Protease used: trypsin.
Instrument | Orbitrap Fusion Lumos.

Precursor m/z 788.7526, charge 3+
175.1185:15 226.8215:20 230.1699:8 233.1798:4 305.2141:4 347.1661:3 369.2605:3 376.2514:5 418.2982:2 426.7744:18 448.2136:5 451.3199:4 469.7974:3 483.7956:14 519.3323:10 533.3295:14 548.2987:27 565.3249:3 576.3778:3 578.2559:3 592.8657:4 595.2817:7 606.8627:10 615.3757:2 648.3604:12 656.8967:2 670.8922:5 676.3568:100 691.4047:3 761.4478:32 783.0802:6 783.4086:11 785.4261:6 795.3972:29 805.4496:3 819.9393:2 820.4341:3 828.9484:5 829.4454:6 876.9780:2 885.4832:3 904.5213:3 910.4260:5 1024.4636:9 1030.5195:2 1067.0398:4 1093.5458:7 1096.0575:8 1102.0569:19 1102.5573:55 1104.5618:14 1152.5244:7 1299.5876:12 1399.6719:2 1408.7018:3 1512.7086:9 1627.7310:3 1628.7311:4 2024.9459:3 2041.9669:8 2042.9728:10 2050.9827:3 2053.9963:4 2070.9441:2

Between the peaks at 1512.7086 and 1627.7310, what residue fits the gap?
The match is aspartate (D): gap 115.0224, residue mass 115.0269.

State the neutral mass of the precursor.
Using (m/z − 1.00728) × 3, the mass is 2363.236 Da.

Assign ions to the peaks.
y1 +R: 175.12
y3 +GD: 347.17
y4 +T: 448.21
y5 +F: 595.28
y7 +SI: 795.40
y8 +D: 910.43
y9 +N: 1024.46
y10 +Q: 1152.52
y11 +F: 1299.59
y13 +NV: 1512.71
y14 +D: 1627.73
b1 2+ +[TMTpro]-K[TMTpro]: 369.26
b2 2+ +D: 426.77
b3 2+ +N: 483.80
b4 2+ +V: 533.33
b5 2+ +F: 606.86
b6 2+ +Q: 670.89
b8 2+ +ND: 785.43
b9 2+ +S: 828.95
b10 2+ +I: 885.48
y5-NH3: 578.26
b9-H2O 2+: 819.94
b9-NH3 2+: 820.43
b10-NH3 2+: 876.98
parent-NH3 3+: 783.08
intact tag: 305.21
parent-NH3 3+ M+1: 783.41
b9 2+ M+1: 829.45
y14 M+1: 1628.73

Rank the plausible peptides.
[TMTpro]-K[TMTpro]DNVFQNDSIFTGDR, secure, 99%

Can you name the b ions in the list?
b1, b2, b3, b4, b5, b6, b8, b9 and b10.